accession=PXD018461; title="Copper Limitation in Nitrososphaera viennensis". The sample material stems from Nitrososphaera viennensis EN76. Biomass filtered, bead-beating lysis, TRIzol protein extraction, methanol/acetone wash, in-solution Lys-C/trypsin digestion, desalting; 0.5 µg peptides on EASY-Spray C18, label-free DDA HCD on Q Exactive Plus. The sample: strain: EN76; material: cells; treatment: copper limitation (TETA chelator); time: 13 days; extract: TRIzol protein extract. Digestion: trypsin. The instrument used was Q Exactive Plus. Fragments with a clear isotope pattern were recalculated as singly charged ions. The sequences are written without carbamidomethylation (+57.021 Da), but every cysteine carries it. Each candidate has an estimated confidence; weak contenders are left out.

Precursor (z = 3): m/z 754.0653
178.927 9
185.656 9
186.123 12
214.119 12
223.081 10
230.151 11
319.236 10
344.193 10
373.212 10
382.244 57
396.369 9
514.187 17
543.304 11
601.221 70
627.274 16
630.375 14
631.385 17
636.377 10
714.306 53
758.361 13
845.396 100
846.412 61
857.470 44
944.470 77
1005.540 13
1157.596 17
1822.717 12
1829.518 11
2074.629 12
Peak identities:
186.123: int(VN-CO)
214.119: int(VN)
230.151: b2
382.244: y3
543.304: b5
758.361: y7
845.396: y8
857.470: b8
944.470: y9
1157.596: y11
Ranked matches:
- TKELASVQFVNVVSGGMMHIL (0.90)
Formula: C100H166N26O29S2
Mass error: -0.7 ppm
Intensity explained: 49%
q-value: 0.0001
Organism: Nitrososphaera viennensis
Precursor neutral mass: 2259.174 Da